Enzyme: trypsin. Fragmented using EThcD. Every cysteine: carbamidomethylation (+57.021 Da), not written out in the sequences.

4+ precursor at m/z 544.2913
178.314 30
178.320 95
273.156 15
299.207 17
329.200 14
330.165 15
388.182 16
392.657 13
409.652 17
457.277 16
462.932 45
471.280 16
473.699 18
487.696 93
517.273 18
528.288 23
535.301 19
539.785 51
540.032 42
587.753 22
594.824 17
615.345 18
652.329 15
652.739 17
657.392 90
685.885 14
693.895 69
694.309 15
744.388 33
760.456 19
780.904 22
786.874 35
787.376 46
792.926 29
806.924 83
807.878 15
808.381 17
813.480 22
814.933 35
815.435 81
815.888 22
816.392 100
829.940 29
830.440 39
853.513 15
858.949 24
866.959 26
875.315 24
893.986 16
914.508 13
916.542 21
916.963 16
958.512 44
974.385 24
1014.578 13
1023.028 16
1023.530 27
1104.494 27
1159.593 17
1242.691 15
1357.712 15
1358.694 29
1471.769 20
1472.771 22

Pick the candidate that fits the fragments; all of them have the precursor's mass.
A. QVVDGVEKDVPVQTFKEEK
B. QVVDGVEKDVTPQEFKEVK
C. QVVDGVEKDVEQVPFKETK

The answer is A, QVVDGVEKDVPVQTFKEEK.

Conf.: 0.99
Annotated peaks:
* 866.959 = y15(2+)
* 517.273 = z4
* 594.824 = z10(2+)
* 652.329 = z11(2+)
* 780.904 = z13(2+)
* 830.440 = z14(2+)
* 858.949 = z15(2+)
* 615.345 = c6
* 744.388 = c7
* 829.940 = c15(2+)
* 893.986 = c16(2+)
* 958.512 = c17(2+)
* 1023.028 = c18(2+)
* 299.207 = a3
* 539.785 = prec-18(4+)
* 540.032 = prec-17(4+)
* 1023.530 = c18(2+)+i